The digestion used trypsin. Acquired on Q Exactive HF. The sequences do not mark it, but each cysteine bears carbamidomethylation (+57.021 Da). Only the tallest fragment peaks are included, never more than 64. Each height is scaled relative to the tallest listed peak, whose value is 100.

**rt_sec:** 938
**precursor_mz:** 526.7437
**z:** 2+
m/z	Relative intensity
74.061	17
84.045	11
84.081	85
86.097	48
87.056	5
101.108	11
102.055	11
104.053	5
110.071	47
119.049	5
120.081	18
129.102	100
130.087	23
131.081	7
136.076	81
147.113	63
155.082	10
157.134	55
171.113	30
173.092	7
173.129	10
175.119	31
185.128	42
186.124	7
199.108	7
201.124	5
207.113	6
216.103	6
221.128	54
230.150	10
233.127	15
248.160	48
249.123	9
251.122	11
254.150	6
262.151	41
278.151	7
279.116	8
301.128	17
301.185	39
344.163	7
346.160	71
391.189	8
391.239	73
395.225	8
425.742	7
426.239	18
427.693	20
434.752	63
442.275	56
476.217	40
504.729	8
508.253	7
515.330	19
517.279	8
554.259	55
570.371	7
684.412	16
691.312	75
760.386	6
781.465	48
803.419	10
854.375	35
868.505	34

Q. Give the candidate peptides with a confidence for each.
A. TPYHYESR (99%)

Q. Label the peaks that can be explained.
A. {"a1": 74.061, "imm. E-H2O": 84.045, "imm. E": 102.055, "imm. H": 110.071, "imm. Y": 136.076, "a2": 171.113, "y1": 175.119, "b2": 199.108, "y2": 262.151, "b3-H2O": 344.163, "y5^2+": 346.160, "y3": 391.189, "y6^2+": 427.693, "y7^2+": 476.217, "y4": 554.259, "y5": 691.312, "y6": 854.375}

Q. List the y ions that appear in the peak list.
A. y1, y2, y3, y4, y5, y6 and y7.

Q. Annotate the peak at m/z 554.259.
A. Ion y4 is the peak at m/z 554.259: the last 4 residues (YESR), charge 1+.

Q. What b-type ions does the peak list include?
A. b2.